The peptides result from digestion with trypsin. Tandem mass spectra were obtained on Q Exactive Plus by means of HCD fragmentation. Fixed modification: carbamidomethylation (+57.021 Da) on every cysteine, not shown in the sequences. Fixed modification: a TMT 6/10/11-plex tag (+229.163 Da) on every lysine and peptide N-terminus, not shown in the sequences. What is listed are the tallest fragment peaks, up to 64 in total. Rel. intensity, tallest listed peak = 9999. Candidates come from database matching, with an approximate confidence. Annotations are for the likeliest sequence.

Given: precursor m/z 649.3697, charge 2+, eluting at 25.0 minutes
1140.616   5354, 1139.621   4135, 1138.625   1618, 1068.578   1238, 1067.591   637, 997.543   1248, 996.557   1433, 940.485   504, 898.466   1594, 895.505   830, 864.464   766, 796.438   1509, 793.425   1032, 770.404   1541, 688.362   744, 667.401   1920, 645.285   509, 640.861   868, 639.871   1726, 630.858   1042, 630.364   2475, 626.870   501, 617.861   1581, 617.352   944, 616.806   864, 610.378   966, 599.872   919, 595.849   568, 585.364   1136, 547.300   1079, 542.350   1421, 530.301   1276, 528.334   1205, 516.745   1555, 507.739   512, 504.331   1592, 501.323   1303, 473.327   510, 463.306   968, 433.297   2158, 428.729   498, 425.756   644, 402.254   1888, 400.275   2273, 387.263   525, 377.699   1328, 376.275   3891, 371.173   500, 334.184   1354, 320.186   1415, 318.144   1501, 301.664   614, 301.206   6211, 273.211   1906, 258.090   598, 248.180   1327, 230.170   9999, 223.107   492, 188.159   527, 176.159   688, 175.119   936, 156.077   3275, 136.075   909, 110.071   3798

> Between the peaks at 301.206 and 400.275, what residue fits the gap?
With a residue mass of 99.068, valine (V) matches the gap of 99.069.

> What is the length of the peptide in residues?
It contains 7 residues.

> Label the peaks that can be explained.
376.28,y1+ +K
463.31,y2+ +S
610.38,y3+ +F
770.40,y4+ +C
898.47,y5+ +Q
301.21,b1+ +A
400.28,b2+ +V
528.33,b3+ +Q
688.36,b4+ +C
273.21,a1+
640.86,precursor-NH3++
230.17,cleaved tag

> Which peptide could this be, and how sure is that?
AVQCFSK
Match confidence: 99%
Further peaks fit a co-eluting peptide: ATVEYAGK, 2+, precursor 648.88. Ions: b2+ 402.25, y2+ 433.30, b3+ 501.32, y3+ 504.33, b4+ 630.36, b5+ 793.43, y5+ 796.44, b6+ 864.46, y6+ 895.51, y7+ 996.56